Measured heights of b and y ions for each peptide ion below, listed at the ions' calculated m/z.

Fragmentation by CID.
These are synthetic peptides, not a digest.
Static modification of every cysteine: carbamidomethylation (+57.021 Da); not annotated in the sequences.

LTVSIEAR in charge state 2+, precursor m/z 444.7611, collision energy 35
    175.119 ... 1 y1
    215.139 ... 31 b2
    244.645 ... 1 y4²⁺
    246.156 ... 7 y2
    288.161 ... 1 y5²⁺
    314.207 ... 2 b3
    337.695 ... 15 y6²⁺
    375.199 ... 22 y3
    388.219 ... 3 y7²⁺
    401.239 ... 7 b4
    488.283 ... 19 y4
    514.324 ... 4 b5
    575.315 ... 61 y5
    643.366 ... 2 b6
    674.383 ... 100 y6
    714.403 ... 1 b7
    775.431 ... 7 y7

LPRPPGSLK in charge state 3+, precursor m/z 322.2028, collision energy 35
    130.602 ... 1 y2²⁺
    147.113 ... 1 y1
    174.118 ... 1 y3²⁺
    184.126 ... 1 b3²⁺
    202.629 ... 1 y4²⁺
    211.144 ... 1 b2
    232.653 ... 1 b4²⁺
    251.155 ... 1 y5²⁺
    260.197 ... 1 y2
    281.179 ... 1 b5²⁺
    299.682 ... 1 y6²⁺
    309.690 ... 1 b6²⁺
    347.229 ... 1 y3
    353.206 ... 1 b7²⁺
    367.245 ... 1 b3
    377.732 ... 9 y7²⁺
    404.250 ... 1 y4
    409.748 ... 1 b8²⁺
    426.259 ... 100 y8²⁺
    464.298 ... 1 b4
    501.303 ... 1 y5
    561.351 ... 1 b5
    598.356 ... 1 y6
    618.372 ... 1 b6
    705.404 ... 1 b7

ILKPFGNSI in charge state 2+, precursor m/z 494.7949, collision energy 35
    219.134 ... 4 y2
    226.665 ... 1 b4²⁺
    227.175 ... 29 b2
    300.199 ... 1 b5²⁺
    333.177 ... 1 y3
    355.270 ... 8 b3
    381.711 ... 1 y7²⁺
    385.732 ... 1 b7²⁺
    390.198 ... 1 y4
    429.248 ... 13 b8²⁺
    438.253 ... 3 y8²⁺
    452.323 ... 1 b4
    537.267 ... 1 y5
    599.392 ... 4 b5
    634.320 ... 49 y6
    656.413 ... 2 b6
    762.414 ... 100 y7
    770.456 ... 7 b7
    857.488 ... 7 b8
    875.499 ... 10 y8

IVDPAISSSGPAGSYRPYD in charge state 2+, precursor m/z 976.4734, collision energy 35
    297.108 ... 1 y2
    328.187 ... 1 b3
    394.161 ... 9 y3
    425.239 ... 1 b4
    496.277 ... 5 b5
    513.238 ... 1 y9²⁺
    550.262 ... 9 y4
    585.265 ... 1 y11²⁺
    609.361 ... 18 b6
    628.781 ... 1 y12²⁺
    672.297 ... 1 y13²⁺
    696.393 ... 7 b7
    713.325 ... 8 y5
    728.839 ... 3 y14²⁺
    764.357 ... 1 y15²⁺
    779.897 ... 3 b16²⁺
    783.425 ... 4 b8
    800.357 ... 6 y6
    812.884 ... 100 y16²⁺
    828.423 ... 1 b17²⁺
    857.379 ... 14 y7
    870.397 ... 41 y17²⁺
    870.457 ... 41 b9
    909.955 ... 10 b18²⁺
    919.931 ... 6 y18²⁺
    927.478 ... 5 b10
    928.416 ... 3 y8
    1024.531 ... 1 b11
    1025.469 ... 15 y9
    1082.490 ... 21 y10
    1095.568 ... 6 b12
    1152.589 ... 3 b13
    1169.522 ... 12 y11
    1239.622 ... 4 b14
    1256.554 ... 16 y12
    1343.586 ... 42 y13
    1402.685 ... 5 b15
    1456.670 ... 6 y14
    1527.707 ... 1 y15
    1558.786 ... 15 b16
    1624.760 ... 4 y16
    1655.839 ... 1 b17
    1739.787 ... 2 y17
    1818.902 ... 1 b18

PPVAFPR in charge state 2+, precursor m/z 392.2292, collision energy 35
    175.119 ... 1 y1
    195.113 ... 2 b2
    272.172 ... 2 y2
    294.181 ... 3 b3
    295.176 ... 1 y5²⁺
    343.703 ... 100 y6²⁺
    365.218 ... 4 b4
    419.240 ... 6 y3
    490.277 ... 24 y4
    512.287 ... 2 b5
    589.346 ... 16 y5
    609.340 ... 1 b6
    686.398 ... 28 y6

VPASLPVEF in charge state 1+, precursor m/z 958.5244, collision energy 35
    268.166 ... 1 b3
    295.129 ... 3 y2
    355.198 ... 2 b4
    394.197 ... 1 y3
    468.282 ... 42 b5
    491.250 ... 100 y4
    565.334 ... 5 b6
    604.334 ... 13 y5
    664.403 ... 16 b7
    691.366 ... 4 y6
    762.403 ... 1 y7
    793.445 ... 47 b8
    859.456 ... 12 y8